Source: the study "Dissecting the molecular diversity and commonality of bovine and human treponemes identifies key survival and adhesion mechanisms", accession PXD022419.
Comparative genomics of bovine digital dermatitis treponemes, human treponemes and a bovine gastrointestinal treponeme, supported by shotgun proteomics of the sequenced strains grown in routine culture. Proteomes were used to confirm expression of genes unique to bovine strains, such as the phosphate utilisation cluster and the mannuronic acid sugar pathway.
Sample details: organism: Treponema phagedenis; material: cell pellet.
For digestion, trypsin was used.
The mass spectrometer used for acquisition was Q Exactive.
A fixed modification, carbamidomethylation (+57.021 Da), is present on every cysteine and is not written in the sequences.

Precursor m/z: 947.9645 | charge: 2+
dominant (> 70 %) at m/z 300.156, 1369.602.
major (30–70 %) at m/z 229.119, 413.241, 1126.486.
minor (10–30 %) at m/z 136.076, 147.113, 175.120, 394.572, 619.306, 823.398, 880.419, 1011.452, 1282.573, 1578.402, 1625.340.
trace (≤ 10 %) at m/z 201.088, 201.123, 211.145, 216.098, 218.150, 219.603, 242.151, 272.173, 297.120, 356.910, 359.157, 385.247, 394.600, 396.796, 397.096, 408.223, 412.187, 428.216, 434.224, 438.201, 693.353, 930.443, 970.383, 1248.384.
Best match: IDALLSGVDMGGFGGASEAK (confidence 99%)
Mods: none; Molecular formula: C81H131N21O29S; Calculated mass: 1893.9142 Da; Intensity explained: 71%; Bond coverage: 13 of 19; Measured neutral mass: 1893.914 Da; Specificity: one end was not made by the enzyme
Peak annotations: y(15) 1369.602, b(3) 300.156, y(12) 1126.486, b(4) 413.241, b(2) 229.119, y(10) 880.419, y(7) 619.306, y(11) 1011.452, y(14) 1282.573, y(9) 823.398, y(1) 147.113, a(4) 385.247, y(4) 434.224, a(2) 201.123, int(GAS) 216.098, int(EA) 201.088, y(2) 218.150, int(SGVD) 359.157